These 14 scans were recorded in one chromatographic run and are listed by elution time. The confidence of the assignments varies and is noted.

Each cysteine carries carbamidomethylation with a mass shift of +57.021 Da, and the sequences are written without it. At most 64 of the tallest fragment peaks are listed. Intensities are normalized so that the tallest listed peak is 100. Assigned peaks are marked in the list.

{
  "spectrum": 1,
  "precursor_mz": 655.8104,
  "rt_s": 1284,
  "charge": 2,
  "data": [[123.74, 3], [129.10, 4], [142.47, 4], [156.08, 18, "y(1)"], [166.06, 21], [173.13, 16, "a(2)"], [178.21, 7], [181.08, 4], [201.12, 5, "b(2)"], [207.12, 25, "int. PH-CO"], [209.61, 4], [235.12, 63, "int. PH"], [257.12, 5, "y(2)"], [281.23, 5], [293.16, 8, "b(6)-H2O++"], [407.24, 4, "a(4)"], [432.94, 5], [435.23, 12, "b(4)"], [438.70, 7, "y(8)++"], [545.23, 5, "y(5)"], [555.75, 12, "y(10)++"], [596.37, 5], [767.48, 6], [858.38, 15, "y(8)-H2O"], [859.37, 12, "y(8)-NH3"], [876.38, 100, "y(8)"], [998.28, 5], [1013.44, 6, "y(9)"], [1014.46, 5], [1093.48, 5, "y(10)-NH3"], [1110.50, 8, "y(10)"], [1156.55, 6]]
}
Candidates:
* SLPHPAYSSNTH - 0.99
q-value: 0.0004; Peptide ends: one end was not made by the enzyme; Residues the ladder does not order: S1-L2, P5-Y7, S8-N10

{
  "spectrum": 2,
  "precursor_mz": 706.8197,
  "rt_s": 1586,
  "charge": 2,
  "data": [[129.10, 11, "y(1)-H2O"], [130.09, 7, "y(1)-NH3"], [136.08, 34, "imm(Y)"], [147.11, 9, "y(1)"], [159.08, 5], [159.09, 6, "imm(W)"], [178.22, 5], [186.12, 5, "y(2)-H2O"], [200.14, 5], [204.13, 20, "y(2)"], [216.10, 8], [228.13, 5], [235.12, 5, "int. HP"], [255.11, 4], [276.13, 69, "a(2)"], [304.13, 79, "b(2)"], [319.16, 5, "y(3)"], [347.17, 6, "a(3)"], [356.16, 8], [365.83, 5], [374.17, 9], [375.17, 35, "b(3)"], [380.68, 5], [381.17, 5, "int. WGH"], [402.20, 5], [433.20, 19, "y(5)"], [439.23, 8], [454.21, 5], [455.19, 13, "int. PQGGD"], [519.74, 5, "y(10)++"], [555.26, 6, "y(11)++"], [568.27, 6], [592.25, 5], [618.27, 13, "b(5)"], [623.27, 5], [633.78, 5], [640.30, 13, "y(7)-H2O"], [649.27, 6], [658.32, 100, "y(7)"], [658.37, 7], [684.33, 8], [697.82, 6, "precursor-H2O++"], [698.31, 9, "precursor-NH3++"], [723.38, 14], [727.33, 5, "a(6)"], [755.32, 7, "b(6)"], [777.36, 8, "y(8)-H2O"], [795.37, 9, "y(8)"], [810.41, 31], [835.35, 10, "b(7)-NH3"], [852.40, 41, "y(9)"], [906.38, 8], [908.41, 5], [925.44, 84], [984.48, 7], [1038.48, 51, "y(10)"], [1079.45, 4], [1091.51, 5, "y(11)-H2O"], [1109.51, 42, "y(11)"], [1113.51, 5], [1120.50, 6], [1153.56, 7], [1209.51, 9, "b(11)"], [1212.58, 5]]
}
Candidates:
* [Delta:H(2)C(2)]-NYAWGHPQGGDGK - 0.85
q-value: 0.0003; Residues the ladder does not order: N1-Y2, P7-Q8

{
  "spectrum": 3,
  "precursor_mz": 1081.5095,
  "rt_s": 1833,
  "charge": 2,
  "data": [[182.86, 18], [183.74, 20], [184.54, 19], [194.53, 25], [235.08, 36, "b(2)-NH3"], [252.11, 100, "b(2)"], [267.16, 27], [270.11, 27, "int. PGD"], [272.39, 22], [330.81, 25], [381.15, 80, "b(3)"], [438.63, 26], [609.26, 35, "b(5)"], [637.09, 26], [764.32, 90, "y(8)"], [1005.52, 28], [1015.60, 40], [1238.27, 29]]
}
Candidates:
* NHEVEANTYVLKPGDQFGGS - 0.90
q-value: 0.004; Peptide ends: one end was not made by the enzyme; Residues the ladder does not order: N1-H2, V4-E5, A6-K12, P13-S20

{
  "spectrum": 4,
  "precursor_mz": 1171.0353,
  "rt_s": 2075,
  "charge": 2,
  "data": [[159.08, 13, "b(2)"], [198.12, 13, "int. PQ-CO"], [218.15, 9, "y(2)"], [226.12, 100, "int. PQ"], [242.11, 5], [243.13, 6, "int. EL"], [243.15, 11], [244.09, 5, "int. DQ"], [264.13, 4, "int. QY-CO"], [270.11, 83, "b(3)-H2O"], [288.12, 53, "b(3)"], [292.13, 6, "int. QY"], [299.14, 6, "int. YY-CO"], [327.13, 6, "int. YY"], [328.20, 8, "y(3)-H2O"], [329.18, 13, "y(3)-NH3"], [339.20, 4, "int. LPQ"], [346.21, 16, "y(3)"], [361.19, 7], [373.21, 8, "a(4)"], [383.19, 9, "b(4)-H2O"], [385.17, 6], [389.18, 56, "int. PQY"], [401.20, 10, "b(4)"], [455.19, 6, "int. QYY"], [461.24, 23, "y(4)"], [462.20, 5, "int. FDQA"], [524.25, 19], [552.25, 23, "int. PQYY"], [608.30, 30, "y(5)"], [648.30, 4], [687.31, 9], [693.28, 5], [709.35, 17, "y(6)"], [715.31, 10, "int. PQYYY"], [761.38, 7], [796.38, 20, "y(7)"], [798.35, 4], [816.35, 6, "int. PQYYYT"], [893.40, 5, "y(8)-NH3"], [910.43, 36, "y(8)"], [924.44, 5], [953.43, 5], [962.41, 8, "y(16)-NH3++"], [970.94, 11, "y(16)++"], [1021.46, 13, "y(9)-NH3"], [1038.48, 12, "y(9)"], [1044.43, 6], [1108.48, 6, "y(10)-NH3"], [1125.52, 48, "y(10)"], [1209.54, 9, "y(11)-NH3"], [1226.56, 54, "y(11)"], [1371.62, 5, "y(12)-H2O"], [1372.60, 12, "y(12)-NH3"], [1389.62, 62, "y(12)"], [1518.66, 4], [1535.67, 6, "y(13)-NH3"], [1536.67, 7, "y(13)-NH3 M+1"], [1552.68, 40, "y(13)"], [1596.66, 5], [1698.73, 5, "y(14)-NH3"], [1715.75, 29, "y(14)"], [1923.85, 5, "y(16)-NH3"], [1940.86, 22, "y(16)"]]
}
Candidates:
* GTELPQYYYTSQNSTFDQAK - 0.99
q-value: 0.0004; Peptide ends: one end was not made by the enzyme; Residues the ladder does not order: G1-T2, P5-Q6, A19-K20

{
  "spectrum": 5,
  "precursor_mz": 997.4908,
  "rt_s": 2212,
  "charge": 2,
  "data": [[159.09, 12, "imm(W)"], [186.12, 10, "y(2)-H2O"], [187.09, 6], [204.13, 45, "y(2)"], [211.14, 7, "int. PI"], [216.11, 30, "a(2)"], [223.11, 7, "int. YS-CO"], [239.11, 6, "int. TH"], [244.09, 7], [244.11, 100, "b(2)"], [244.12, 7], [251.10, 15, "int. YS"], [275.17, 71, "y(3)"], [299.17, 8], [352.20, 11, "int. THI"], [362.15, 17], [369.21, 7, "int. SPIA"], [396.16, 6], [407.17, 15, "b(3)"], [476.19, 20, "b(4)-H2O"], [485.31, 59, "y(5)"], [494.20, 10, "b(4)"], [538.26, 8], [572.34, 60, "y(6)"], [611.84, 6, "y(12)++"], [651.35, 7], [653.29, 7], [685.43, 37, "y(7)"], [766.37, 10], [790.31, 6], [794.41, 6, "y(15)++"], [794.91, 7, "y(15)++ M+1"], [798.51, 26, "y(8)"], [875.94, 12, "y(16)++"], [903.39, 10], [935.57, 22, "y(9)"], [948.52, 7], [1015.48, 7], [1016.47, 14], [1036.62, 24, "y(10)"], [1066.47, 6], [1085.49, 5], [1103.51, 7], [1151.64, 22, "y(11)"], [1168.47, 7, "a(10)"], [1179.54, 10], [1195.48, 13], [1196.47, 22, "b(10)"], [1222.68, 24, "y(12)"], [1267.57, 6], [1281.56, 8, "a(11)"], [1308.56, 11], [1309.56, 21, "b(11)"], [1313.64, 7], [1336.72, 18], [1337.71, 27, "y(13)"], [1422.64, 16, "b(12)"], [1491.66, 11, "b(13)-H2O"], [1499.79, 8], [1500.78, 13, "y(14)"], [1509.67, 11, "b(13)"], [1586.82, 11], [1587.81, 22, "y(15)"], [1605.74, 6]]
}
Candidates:
* GWYSYN[Deamidated]ADTHIISPIAGK - 0.98
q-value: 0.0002; Residues the ladder does not order: G1-W2, P14-I15, G17-K18

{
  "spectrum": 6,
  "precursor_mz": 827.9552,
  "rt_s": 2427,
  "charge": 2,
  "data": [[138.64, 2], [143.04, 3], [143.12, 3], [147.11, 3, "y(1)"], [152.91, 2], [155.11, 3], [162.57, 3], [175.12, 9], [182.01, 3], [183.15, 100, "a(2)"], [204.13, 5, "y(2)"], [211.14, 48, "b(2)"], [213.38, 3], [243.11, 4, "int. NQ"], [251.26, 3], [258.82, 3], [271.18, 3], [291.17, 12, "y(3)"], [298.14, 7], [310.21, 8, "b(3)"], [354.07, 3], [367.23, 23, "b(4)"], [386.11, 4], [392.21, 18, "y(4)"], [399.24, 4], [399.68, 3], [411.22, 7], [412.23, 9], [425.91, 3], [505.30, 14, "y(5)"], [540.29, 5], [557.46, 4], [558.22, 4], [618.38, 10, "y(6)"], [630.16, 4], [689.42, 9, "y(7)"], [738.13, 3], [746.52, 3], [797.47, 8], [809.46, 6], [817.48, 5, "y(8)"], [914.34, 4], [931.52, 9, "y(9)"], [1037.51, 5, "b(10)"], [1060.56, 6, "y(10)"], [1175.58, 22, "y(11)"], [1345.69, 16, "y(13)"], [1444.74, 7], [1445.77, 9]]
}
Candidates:
* [Delta:H(2)C(2)]-AIVGIDENQALLTSGK - 0.85
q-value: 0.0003; Residues the ladder does not order: A1-I2

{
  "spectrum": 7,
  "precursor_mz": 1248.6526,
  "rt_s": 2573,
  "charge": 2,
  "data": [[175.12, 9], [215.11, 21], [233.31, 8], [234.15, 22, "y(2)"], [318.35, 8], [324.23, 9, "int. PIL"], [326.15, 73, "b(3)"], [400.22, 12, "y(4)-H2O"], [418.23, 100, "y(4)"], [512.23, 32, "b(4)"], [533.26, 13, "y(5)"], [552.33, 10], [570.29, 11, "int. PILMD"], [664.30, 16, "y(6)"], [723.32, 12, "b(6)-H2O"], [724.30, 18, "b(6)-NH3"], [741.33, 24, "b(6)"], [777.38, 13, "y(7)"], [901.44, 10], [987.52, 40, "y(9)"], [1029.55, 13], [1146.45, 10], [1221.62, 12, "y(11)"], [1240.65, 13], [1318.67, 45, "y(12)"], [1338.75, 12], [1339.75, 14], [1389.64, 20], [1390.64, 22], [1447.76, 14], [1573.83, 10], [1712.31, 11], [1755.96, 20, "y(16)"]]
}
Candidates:
* [Delta:H(2)C(2)]-NGQWQTPVIKPYAPILMDPSSK - 0.90
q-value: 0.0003; Residues the ladder does not order: N1-Q3, Q5-T6, P7-K10, Y12-A13, P14-I15, P19-S20, S21-K22

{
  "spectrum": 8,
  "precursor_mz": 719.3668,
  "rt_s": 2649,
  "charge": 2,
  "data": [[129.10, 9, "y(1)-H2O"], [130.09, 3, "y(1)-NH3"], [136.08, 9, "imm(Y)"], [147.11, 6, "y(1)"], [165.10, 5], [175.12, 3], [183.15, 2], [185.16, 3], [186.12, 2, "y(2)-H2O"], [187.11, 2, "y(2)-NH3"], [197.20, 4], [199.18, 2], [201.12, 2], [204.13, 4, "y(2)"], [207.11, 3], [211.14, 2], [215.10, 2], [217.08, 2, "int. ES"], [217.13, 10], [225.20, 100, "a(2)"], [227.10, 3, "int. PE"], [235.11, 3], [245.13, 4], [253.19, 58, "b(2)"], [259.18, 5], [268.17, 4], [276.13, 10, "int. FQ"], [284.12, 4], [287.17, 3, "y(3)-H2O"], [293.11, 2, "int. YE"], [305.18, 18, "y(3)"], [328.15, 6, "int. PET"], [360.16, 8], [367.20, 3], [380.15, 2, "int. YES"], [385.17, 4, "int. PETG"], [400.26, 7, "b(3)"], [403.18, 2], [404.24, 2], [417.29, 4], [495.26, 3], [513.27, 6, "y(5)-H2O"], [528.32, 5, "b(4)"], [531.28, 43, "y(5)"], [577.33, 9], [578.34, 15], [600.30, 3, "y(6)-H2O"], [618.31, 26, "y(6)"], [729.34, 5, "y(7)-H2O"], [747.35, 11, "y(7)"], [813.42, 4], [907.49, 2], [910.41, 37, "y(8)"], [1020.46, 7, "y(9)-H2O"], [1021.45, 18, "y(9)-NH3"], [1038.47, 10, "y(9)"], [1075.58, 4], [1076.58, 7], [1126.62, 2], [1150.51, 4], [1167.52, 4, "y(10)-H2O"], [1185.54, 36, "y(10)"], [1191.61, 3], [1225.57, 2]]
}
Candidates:
* [Delta:H(2)C(2)]-LLFQYESPETGK - 0.85
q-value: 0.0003; Residues the ladder does not order: L1-L2, P8-E9

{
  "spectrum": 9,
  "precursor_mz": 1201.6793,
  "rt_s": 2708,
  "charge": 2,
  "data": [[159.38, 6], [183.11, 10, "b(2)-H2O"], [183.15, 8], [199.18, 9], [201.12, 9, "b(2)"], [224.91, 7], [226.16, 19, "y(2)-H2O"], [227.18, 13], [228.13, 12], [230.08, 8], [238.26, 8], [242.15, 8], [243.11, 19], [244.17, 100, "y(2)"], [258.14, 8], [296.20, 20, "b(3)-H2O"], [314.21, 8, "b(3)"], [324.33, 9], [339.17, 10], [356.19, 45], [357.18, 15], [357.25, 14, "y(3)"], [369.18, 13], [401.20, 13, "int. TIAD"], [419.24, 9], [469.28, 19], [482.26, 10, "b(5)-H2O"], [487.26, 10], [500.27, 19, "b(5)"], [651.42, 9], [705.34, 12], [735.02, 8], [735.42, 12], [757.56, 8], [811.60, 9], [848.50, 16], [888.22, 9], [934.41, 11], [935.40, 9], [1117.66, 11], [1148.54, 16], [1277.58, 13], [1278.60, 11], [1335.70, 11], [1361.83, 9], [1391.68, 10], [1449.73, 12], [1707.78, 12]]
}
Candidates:
* VTIADVNQSNGVIHVVDAVLLPK selected as M+1 - 0.55

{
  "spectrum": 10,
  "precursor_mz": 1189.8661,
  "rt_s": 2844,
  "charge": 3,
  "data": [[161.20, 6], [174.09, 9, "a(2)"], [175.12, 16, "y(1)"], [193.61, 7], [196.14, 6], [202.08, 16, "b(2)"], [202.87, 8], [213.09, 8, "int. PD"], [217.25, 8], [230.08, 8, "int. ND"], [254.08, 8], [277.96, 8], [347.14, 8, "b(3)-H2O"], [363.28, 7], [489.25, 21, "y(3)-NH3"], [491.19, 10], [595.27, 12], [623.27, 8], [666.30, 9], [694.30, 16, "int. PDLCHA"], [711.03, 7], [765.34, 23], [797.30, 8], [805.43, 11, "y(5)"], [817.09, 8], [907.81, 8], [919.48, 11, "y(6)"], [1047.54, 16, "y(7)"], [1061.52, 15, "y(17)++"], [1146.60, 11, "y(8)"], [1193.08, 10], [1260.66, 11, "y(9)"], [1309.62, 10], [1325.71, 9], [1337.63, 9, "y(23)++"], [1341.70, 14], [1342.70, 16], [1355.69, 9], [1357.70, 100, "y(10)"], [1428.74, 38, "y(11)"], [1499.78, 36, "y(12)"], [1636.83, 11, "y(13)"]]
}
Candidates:
* NSYGNNDEGSFGGFPDLCHAAPNVQNWLW[Dioxidation]LR - 0.30
* NSYGNNDEGSFGGFPDLCHAAPNVQNW[Dioxidation]LWLR - 0.10
Same sequence; the site is what is uncertain.

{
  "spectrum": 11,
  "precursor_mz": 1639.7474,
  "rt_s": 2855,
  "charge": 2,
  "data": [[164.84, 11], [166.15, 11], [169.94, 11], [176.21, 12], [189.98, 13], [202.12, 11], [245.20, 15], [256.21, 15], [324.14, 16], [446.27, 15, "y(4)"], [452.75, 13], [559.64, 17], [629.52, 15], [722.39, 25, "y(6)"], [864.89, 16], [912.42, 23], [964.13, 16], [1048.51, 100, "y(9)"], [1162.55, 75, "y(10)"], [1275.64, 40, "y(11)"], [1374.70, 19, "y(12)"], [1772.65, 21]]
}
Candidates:
* INFTN[Deamidated]GDSEFDTNGVQYVINPNDEFGLTR selected as M+1 - 0.30
* INFTNGDSEFDTN[Deamidated]GVQYVINPNDEFGLTR selected as M+1 - 0.25
* IN[Deamidated]FTNGDSEFDTNGVQYVINPNDEFGLTR selected as M+1 - 0.05

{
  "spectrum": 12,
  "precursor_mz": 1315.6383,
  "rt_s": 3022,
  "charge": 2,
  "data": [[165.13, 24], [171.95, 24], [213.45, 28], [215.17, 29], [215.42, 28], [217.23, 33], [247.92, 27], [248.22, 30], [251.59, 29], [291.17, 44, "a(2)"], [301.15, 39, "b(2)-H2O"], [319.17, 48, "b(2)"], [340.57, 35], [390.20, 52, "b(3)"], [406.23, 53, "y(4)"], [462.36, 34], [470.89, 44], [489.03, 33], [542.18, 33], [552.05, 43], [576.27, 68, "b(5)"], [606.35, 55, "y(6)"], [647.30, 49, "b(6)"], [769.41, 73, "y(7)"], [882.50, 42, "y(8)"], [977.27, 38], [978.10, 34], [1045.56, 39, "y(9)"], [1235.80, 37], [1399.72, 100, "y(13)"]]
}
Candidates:
* [Acetyl]-IYAADAINNQDPGEAYIYSLTGTK - 0.40

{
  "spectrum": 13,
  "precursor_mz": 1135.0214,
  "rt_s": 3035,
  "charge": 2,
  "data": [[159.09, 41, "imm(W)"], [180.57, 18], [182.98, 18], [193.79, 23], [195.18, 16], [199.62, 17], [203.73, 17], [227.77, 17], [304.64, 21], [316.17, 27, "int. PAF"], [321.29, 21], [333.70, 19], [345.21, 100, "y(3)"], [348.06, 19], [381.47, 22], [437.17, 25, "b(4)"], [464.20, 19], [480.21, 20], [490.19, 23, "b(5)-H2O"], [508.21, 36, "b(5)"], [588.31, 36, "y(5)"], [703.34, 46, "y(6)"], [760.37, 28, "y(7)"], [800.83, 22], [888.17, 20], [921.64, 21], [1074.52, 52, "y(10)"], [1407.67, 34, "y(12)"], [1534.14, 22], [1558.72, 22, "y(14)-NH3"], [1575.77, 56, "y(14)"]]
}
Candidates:
* DTYGAWPAFWSVQGN[Deamidated]GWPTK - 0.90
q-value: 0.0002; Residues the ladder does not order: D1-G4, P7-A8, F9-W10, S11-Q13, G16-W17, P18-K20

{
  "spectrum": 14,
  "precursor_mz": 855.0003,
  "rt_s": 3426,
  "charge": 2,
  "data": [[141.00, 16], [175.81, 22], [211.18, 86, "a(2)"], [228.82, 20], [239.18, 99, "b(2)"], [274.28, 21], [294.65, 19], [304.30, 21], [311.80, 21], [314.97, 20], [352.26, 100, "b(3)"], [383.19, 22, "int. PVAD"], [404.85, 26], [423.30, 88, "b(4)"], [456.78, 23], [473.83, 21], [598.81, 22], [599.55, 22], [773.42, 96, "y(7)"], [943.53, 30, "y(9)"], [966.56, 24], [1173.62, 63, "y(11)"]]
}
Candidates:
* [Delta:H(2)C(2)]-VIIAITEGIPVADMIK - 0.40

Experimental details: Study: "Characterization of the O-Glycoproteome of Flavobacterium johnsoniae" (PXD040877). The sample material stems from Flavobacterium johnsoniae UW101. Sample details: strain: UW101; extract: SDS-PAGE gel bands, trypsin digest. Digest: trypsin. Spectrometer: Orbitrap Fusion Lumos.